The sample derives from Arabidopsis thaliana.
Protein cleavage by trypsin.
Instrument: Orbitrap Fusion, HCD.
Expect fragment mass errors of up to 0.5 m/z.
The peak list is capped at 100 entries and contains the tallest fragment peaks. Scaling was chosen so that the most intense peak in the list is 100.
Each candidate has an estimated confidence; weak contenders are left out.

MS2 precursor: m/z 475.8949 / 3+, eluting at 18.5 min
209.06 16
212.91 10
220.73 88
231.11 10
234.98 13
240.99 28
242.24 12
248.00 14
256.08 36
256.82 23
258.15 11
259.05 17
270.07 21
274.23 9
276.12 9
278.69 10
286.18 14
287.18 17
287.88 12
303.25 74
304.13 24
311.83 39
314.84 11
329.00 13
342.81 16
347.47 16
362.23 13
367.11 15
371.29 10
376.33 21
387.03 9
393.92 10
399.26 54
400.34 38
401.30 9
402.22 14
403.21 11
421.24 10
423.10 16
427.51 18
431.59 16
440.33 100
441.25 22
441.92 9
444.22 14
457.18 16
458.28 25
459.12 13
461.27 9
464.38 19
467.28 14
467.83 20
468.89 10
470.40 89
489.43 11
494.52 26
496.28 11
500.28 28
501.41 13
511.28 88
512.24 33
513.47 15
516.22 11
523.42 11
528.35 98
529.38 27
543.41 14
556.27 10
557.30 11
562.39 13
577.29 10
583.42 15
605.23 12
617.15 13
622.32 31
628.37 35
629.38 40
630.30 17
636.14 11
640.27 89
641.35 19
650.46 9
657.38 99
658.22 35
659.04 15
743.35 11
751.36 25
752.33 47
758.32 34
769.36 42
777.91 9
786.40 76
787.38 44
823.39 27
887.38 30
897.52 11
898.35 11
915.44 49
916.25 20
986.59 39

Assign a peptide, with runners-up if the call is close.
RLEEEEEAHQR
Assignment confidence: very strong, 99%
Close rivals: -

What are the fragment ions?
ion	m/z
y3^2	220.73
a2	242.24
y2-NH3	286.18
y2	303.25
a3	371.29
b6^2	393.92
b3	399.26
y3	440.33
y3 iso1	441.25
b7^2	458.28
y4	511.28
y4 iso1	512.24
b4	528.35
b4 iso1	529.38
b9^2	562.39
y5	640.27
y5 iso1	641.35
b5	657.38
b5 iso1	658.22
y6	769.36
b6	786.40
b6 iso1	787.38
y7	898.35
b7	915.44
b7 iso1	916.25
b8	986.59

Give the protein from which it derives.
Uncharacterized protein (At5g25590, A0A178UHX9), residues 710 to 720; number of other genes with the same peptide: 3.